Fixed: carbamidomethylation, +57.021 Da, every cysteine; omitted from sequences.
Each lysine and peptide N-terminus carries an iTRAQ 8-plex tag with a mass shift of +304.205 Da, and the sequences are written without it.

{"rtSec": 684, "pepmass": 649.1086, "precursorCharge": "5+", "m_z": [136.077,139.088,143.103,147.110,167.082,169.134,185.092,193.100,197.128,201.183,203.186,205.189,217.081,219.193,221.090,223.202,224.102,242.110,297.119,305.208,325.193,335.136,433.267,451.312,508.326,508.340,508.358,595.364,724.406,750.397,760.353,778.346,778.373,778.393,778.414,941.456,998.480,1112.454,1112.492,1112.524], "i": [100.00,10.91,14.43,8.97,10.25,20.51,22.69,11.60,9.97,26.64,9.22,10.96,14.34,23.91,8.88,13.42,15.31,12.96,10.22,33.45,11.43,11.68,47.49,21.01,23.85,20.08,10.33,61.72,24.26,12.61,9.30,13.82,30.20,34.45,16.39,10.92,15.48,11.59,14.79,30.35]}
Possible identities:
1. QTDEYGNPVQQGGGTTGYGTTTESGK [fairly high]
PTMs: only the fixed ones; Elemental formula: C122[13C]14H213N37[15N]2O52; Mass error: -17.4 ppm; Matched intensity: 53%; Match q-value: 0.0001; Precursor neutral mass: 3240.507 Da; Order taken from the database: T2-E4, P8-T22
Peak annotations: 136.077 -> Imm-Y | 595.364 -> y3 | 433.267 -> b1 | 778.393 -> b4 | 1112.524 -> b7 | 724.406 -> y4 | 451.312 -> y1 | 169.134 -> int PV-28 | 508.340 -> y2 | 998.480 -> b6 | 217.081 -> int TD | 750.397 -> a4 | 335.136 -> int YGN | 941.456 -> b5 | 197.128 -> int PV

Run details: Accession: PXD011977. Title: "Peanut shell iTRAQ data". The biological material was derived from Arachis hypogaea. Experimental condition: run type: fraction series; material: shell; extract: high-pH reversed-phase peptide fraction; itraq channels: mixed treatment conditions. The protein sample was treated with trypsin for digestion. Source instrument: TripleTOF 5600.